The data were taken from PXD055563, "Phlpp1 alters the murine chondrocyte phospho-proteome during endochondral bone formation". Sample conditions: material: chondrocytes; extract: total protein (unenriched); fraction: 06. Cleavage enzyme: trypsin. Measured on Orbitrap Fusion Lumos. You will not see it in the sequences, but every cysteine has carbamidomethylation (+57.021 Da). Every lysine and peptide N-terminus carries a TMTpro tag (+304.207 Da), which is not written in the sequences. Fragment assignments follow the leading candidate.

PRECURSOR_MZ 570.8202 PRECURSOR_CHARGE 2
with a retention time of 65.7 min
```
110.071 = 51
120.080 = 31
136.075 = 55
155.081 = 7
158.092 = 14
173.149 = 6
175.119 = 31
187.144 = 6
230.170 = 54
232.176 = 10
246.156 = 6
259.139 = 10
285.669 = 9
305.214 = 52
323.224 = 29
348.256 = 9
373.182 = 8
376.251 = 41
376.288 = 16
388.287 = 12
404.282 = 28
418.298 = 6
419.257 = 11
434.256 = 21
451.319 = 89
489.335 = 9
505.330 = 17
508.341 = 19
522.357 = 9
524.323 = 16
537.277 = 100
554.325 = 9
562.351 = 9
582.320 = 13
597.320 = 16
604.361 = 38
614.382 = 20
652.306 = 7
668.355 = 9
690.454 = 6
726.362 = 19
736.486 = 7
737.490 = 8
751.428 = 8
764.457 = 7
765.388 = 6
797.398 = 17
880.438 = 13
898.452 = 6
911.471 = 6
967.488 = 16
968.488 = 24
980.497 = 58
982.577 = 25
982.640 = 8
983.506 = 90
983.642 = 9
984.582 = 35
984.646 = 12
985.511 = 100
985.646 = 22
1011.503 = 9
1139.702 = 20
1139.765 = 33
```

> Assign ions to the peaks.
120.080: F immonium; 158.092: y(1)-NH3; 175.119: y(1); 259.139: y(2)-NH3; 305.214: whole tag; 348.256: a(1); 373.182: y(3)-NH3; 376.251: b(1); 489.335: b(2); 537.277: y(4); 604.361: b(3); 652.306: y(5); 751.428: b(4); 765.388: y(6)

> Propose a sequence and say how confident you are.
#1 ALDFNTR, probability 99%

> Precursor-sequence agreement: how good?
Calculation gives m/z 570.8203, hence an error of -0.1 ppm.

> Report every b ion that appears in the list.
b1, b2, b3 and b4.

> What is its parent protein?
SHC-transforming protein 1 (Shc1, P98083), residues 178 to 184.

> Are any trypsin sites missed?
There are none.